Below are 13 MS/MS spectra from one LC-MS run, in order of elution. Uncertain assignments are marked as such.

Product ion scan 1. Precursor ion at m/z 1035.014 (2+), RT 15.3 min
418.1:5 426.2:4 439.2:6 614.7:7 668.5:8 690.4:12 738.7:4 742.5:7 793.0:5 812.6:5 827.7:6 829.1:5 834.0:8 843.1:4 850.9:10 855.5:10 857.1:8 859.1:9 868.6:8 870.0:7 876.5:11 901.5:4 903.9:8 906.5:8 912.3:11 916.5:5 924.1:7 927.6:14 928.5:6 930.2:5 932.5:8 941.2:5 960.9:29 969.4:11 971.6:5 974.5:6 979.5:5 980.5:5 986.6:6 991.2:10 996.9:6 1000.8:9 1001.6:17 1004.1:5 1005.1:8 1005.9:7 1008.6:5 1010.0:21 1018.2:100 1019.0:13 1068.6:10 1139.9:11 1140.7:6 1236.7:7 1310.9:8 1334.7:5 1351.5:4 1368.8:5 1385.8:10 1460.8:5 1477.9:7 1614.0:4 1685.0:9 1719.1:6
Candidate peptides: no reliable match

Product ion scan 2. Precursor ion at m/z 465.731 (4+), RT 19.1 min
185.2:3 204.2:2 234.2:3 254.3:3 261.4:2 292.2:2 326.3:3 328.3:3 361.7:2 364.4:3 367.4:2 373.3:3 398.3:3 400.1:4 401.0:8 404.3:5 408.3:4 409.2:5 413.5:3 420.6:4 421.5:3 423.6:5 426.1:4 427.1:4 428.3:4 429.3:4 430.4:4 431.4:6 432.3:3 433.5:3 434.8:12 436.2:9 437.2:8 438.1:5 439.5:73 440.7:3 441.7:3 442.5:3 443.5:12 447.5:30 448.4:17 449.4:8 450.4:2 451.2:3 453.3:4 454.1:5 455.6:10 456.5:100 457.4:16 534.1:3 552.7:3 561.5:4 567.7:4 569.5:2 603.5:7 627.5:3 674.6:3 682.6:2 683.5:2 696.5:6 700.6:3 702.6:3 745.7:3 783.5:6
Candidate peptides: unknown

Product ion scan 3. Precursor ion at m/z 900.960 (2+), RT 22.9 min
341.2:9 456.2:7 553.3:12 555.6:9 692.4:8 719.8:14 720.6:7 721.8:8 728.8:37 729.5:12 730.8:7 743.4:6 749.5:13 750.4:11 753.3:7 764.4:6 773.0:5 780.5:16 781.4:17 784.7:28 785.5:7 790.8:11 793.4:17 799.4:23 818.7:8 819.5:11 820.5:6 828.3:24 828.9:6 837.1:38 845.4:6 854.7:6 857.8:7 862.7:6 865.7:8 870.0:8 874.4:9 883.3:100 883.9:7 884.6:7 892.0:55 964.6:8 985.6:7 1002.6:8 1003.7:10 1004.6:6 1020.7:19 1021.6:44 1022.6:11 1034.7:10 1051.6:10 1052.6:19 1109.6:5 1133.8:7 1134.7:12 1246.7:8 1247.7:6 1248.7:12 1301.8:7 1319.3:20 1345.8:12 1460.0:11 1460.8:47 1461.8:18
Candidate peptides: no reliable match

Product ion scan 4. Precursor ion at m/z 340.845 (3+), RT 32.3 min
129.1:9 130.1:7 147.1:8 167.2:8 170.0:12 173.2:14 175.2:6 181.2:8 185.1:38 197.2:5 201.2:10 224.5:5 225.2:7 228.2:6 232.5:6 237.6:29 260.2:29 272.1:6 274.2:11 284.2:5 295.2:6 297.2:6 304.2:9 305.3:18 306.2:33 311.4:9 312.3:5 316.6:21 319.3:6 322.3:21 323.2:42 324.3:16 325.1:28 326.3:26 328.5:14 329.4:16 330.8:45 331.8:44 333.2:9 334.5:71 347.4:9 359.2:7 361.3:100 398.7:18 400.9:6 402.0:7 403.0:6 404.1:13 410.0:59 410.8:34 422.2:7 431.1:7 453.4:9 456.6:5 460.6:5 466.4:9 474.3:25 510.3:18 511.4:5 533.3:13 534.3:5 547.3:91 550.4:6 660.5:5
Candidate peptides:
#1 DEASEKTIK, probability 0.30
Peak annotations:
| m/z | ion |
|---|---|
| 129.1 | y1-H2O |
| 147.1 | y1 |
| 181.2 | y3^2 |
| 260.2 | y2 |
| 330.8 | b6^2 |
| 361.3 | y3 |
| 453.4 | y8^2 |
| 660.5 | b6 |

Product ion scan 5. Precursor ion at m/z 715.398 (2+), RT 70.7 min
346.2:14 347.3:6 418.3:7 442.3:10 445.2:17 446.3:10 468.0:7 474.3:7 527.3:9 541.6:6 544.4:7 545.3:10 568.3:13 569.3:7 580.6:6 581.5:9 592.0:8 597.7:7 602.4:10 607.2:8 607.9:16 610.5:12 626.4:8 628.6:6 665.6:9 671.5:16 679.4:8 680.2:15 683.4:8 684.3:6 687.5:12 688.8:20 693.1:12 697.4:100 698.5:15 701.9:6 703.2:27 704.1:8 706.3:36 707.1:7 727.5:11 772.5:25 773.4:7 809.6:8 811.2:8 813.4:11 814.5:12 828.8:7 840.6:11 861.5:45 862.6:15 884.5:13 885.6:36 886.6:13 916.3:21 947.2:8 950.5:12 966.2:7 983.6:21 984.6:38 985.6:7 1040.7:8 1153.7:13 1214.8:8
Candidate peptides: unassigned

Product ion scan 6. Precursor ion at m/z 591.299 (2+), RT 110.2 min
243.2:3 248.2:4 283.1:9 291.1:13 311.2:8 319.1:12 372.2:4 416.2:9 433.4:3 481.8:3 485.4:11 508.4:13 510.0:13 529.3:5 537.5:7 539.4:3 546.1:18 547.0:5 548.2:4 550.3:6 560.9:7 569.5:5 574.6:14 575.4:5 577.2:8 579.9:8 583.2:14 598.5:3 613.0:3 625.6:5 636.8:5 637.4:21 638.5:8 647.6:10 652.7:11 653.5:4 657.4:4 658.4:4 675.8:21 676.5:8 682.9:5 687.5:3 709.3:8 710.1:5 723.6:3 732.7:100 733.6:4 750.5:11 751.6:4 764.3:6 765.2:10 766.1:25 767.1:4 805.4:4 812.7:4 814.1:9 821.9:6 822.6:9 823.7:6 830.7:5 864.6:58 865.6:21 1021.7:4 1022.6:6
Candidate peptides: unidentified

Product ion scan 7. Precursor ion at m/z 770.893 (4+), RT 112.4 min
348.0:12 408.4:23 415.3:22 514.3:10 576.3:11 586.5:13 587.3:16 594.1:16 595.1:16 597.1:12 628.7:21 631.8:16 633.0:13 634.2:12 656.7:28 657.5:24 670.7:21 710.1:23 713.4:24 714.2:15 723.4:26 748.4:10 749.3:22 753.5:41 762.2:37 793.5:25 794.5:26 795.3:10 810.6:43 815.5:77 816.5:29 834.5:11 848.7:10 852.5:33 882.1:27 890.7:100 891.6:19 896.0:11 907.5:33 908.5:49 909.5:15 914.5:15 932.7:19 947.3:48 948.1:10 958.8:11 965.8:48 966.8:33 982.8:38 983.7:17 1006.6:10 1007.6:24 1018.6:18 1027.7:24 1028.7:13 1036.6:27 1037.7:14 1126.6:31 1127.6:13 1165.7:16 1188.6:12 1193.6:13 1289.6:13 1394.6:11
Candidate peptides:
#1 SPTDMNKPFVAIC(+57.02)NSYIDIVPGHVHLR, probability 0.99
Peak annotations:
| m/z | ion |
|---|---|
| 514.3 | y9^2 or b5-H2O |
| 595.1 | b11^2 |
| 628.7 | y11^2 |
| 631.8 | y16^3 |
| 710.1 | y12^2 |
| 753.5 | y13^2 |
| 810.6 | y14^2 |
| 815.5 | y7 |
| 816.5 | y7 M+1 |
| 890.7 | y15^2 |
| 914.5 | y8 |
| 932.7 | y24^3 |
| 947.3 | y16^2 |
| 982.8 | y17^2 |
| 1018.6 | b9 or b18-H2O^2 |
| 1027.7 | y9 or b18^2 |
| 1188.6 | b11 |

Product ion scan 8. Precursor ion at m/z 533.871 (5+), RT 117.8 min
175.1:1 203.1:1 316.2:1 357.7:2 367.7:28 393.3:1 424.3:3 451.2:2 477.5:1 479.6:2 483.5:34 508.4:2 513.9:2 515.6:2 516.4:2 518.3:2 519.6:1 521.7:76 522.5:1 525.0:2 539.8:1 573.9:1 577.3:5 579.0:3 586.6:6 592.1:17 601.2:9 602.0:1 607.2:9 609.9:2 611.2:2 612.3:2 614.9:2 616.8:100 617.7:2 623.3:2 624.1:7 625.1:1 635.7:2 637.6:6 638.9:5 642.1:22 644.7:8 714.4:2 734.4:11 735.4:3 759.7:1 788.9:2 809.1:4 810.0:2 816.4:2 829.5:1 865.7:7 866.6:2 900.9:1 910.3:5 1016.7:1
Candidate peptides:
#1 TTVANFKDILDGKYDHIPEDAFR, probability 0.99
Peak annotations:
| m/z | ion |
|---|---|
| 367.7 | y6^2 |
| 424.3 | y7^2 |
| 483.5 | y12^3 |
| 521.7 | y13^3 |
| 607.2 | b16^3 |
| 609.9 | b11^2 |
| 644.7 | b17^3 |
| 734.4 | y6 |
| 735.4 | y6 M+1 |
| 788.9 | y20^3 |

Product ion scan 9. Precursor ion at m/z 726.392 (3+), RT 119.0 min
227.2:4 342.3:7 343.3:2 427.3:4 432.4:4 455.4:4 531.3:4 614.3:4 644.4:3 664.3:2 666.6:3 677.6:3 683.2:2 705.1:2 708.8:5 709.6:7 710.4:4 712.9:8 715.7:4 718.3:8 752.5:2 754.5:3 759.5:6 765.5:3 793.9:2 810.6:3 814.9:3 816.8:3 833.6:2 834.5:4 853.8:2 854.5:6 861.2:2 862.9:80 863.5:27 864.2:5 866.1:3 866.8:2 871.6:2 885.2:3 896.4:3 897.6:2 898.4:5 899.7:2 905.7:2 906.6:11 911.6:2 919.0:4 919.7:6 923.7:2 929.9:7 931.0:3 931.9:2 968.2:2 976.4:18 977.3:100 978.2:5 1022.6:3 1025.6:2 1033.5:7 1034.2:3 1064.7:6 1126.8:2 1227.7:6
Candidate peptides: not identified

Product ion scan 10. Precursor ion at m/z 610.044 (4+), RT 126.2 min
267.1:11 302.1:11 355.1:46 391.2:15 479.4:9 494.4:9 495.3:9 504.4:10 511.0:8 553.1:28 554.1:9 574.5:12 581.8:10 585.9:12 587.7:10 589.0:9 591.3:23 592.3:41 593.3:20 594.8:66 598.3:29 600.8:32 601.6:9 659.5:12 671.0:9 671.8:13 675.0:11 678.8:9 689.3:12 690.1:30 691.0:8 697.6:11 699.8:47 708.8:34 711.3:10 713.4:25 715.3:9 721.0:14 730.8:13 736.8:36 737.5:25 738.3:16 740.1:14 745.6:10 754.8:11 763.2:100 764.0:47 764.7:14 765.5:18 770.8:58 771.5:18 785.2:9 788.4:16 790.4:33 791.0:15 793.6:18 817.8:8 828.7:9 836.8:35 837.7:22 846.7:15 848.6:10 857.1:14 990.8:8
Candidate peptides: unknown

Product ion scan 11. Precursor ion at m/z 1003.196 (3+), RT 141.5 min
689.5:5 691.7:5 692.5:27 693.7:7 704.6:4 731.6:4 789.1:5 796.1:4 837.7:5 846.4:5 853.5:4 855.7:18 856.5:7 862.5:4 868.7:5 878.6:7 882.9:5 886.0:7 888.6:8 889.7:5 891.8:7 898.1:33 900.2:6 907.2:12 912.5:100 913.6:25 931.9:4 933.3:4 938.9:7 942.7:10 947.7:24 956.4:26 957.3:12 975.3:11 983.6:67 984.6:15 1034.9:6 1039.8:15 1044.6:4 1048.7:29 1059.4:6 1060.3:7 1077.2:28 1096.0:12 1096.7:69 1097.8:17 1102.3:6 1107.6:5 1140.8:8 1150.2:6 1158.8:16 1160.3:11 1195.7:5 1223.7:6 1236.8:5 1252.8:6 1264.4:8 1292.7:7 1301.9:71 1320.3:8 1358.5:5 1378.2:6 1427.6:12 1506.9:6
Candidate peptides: none found

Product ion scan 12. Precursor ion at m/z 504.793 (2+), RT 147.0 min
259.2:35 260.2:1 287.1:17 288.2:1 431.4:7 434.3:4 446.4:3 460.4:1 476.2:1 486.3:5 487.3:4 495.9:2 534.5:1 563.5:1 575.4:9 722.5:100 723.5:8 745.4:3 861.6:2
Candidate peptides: no peptide assigned

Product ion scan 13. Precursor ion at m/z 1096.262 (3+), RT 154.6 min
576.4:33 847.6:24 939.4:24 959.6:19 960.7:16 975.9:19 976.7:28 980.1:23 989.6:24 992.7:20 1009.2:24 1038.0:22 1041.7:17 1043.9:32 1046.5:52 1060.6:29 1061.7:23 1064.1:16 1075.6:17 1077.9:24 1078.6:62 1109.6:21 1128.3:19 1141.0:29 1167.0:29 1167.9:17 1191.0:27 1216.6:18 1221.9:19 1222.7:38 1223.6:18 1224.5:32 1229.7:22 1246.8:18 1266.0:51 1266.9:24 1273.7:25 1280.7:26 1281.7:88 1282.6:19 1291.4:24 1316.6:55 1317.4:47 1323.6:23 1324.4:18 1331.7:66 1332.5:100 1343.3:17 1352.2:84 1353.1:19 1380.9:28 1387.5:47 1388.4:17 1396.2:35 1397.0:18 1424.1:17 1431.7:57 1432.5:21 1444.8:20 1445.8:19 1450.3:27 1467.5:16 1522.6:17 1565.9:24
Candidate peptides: unidentified

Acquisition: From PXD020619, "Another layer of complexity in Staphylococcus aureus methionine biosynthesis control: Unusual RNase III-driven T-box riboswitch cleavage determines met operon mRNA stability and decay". The analysed material came from Staphylococcus aureus subsp. aureus str. Newman. The enzyme used for digestion was trypsin. Fragmented by CID. Low-resolution MS/MS; allow 0.5 m/z on fragment masses.